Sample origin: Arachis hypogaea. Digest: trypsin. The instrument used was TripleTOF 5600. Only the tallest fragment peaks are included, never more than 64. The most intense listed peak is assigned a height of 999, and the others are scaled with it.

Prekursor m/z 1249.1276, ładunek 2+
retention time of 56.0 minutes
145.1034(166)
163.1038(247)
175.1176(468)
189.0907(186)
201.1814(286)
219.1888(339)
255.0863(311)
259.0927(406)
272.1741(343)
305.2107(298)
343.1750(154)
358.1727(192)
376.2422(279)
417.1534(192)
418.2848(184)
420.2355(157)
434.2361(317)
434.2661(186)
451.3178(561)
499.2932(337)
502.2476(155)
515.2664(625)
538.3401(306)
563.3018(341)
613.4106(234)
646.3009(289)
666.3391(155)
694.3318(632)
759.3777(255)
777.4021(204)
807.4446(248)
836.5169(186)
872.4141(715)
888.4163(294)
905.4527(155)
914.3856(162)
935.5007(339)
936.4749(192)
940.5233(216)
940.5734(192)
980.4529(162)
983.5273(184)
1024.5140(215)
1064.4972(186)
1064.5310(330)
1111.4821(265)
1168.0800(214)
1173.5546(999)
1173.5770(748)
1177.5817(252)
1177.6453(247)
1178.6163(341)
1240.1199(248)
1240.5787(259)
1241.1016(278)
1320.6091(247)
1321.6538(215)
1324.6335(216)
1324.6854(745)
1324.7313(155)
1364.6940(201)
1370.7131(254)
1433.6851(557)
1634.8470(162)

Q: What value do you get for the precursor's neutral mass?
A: With 1.00728 as the proton mass, (m/z − 1.00728) × 2 = 2496.241 Da.

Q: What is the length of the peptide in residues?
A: Number of residues: 19.

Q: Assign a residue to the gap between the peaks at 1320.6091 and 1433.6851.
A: The gap comes to 113.0760. The residue that fits is leucine or isoleucine (L/I), residue mass 113.0841.

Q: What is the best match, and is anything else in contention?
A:
* [+304.2054]-EEMLQELFPTSELMPGADR (0.99)

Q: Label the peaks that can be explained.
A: y1+ = 175.12, intact tag = 305.21, y3-H2O+ = 343.18, y5+ = 515.27, b2+ = 563.30, y6+ = 646.30, a3+ = 666.34, b3+ = 694.33, y7+ = 759.38, y8+ = 888.42, b6+ = 1064.53, y11+ = 1173.55, parent-H2O++ = 1240.12, parent-NH3++ = 1240.58, y12+ = 1320.61, b8+ = 1324.69, y13+ = 1433.69